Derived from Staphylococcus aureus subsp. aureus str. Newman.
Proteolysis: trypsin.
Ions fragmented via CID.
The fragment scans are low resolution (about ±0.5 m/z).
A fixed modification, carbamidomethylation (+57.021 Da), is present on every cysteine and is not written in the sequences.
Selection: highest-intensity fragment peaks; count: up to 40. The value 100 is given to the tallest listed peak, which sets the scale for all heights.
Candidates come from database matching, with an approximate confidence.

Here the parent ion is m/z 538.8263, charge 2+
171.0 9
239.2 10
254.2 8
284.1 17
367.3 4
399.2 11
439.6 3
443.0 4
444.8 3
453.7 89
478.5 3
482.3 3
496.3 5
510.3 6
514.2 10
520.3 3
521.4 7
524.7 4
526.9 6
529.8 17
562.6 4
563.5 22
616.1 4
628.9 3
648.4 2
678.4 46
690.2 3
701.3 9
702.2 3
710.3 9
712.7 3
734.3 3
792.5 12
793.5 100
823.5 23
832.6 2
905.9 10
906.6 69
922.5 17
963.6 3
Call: GLLDDPVIVK[+8.0142] [confident]
Mods: a heavy SILAC label on K10
Backbone bonds with an ion: 8 of 9
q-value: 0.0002
From protein: Aldo/keto reductase family protein (NWMN_0672, A0A0H3K7I4)
Neutral mass: 1075.638 Da
Matched peaks:
171.0 9 b(2)
239.2 10 ?
254.2 8 y(2)
284.1 17 b(3)
367.3 4 y(3)
399.2 11 b(4)
439.6 3 ?
443.0 4 ?
444.8 3 ?
453.7 89 y(8)++
478.5 3 ?
482.3 3 ?
496.3 5 b(5)-H2O
510.3 6 y(9)++
514.2 10 b(5)
520.3 3 ?
521.4 7 ?
524.7 4 ?
526.9 6 ?
529.8 17 precursor-H2O++
562.6 4 ?
563.5 22 y(5)
616.1 4 ?
628.9 3 ?
648.4 2 ?
678.4 46 y(6)
690.2 3 ?
701.3 9 ?
702.2 3 ?
710.3 9 b(7)
712.7 3 ?
734.3 3 ?
792.5 12 ?
793.5 100 y(7)
823.5 23 b(8)
832.6 2 ?
905.9 10 ?
906.6 69 y(8)
922.5 17 b(9)
963.6 3 ?